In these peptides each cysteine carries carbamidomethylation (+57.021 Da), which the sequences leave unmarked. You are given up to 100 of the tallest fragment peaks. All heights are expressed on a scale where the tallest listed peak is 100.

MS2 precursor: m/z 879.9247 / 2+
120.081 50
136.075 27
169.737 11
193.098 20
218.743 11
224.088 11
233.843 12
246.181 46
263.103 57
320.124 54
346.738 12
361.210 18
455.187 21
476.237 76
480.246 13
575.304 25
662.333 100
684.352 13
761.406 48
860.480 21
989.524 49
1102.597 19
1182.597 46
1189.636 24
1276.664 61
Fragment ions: y(2) at 246.18, y(3) at 361.21, y(4) at 476.24, y(5) at 575.30, y(6) at 662.33, y(7) at 761.41, y(8) at 860.48, y(9) at 989.52, y(10) at 1102.60, y(11) at 1189.64, y(12) at 1276.66, b(2) at 263.10, b(3) at 320.12, Imm-F at 120.08, Imm-Y at 136.08
Candidate: FDGYSSLEVVSVN(deam)DVK (confidence 0.99)
Modifications: deamidation on N13
Formula: C78H119N17O29
Calculated mass: 1757.8360 Da
From protein: Survival of motor neuron-related-splicing factor 30 (LOC113496415, A0A7E5VTD4)
Residues: 120-135
Measured neutral mass: 1757.835 Da

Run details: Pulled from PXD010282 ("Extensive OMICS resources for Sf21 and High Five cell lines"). Organisms in this study: Spodoptera frugiperda and Trichoplusia ni. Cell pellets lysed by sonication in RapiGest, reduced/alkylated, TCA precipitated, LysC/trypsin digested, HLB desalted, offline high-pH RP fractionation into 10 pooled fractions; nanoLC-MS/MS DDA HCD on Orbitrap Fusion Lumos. Conditions of this sample: strain: High Five; material: cells; extract: tryptic peptides, high pH reversed-phase prefractionated; method: MaxQuant Andromeda peak list, HCD FTMS. The proteins underwent trypsin digestion. Processing: isotope clusters collapsed and converted to charge 1; other peaks left as measured.